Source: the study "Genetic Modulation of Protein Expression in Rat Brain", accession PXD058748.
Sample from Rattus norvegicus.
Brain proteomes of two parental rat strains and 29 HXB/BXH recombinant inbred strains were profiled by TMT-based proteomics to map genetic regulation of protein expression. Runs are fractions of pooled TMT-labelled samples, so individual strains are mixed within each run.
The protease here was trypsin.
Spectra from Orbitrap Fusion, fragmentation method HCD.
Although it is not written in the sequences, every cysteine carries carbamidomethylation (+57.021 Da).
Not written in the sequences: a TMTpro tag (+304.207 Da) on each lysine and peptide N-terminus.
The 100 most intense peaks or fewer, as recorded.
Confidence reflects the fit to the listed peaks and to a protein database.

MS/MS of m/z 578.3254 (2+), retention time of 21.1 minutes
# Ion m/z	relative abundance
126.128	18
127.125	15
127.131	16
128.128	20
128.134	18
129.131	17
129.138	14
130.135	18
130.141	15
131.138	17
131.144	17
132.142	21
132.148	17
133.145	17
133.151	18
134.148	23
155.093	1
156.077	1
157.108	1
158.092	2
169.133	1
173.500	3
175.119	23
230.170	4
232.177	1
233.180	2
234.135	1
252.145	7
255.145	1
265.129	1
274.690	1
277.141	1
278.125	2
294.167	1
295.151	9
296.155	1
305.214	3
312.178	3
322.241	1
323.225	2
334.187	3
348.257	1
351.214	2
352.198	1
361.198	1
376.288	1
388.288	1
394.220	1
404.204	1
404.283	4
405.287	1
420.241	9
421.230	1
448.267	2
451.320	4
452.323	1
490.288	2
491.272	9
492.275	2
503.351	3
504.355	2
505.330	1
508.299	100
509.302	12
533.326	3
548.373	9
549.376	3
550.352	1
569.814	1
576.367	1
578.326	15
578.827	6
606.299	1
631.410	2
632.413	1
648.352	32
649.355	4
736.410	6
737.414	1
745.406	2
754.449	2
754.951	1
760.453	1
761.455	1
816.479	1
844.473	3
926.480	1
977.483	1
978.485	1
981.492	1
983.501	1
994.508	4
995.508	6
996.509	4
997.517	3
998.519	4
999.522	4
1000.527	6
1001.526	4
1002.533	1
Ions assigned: 175.119 [y1]; 312.178 [y2]; 508.299 [y4]; 736.410 [y6]; 420.241 [b1]; 533.326 [b2]; 648.352 [b3]; 745.406 [b4]; 844.473 [b5]; 491.272 [b6++]; 157.108 [y1-H2O]; 158.092 [y1-NH3]; 294.167 [y2-H2O]; 295.151 [y2-NH3]; 394.220 [y3-NH3]; 490.288 [y4-H2O]; 606.299 [y5-NH3]; 505.330 [a2]; 816.479 [a5]; 569.814 [precursor-NH3++]; 578.326 [precursor++]; 334.187 [internal PVH]; 305.214 [whole tag]; 126.128 [reporter]; 127.125 [reporter]; 127.131 [reporter]; 128.128 [reporter]; 128.134 [reporter]; 129.131 [reporter]; 129.138 [reporter]; 130.135 [reporter]; 130.141 [reporter]; 131.138 [reporter]; 131.144 [reporter]; 132.142 [reporter]; 132.148 [reporter]; 133.145 [reporter]; 133.151 [reporter]; 134.148 [reporter]; 296.155 [y2-NH3 isotope]; 509.302 [y4 isotope]; 578.827 [precursor++ isotope]; 649.355 [b3 isotope]; 737.414 [y6 isotope]
Rank 1: DIDPVHR (prob. 99%)
Monoisotopic mass: 1154.6369 Da; Precursor error: -0.5 ppm; Explained intensity: 82%; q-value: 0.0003; Precursor neutral mass: 1154.636 Da; Stretches of unproven order: none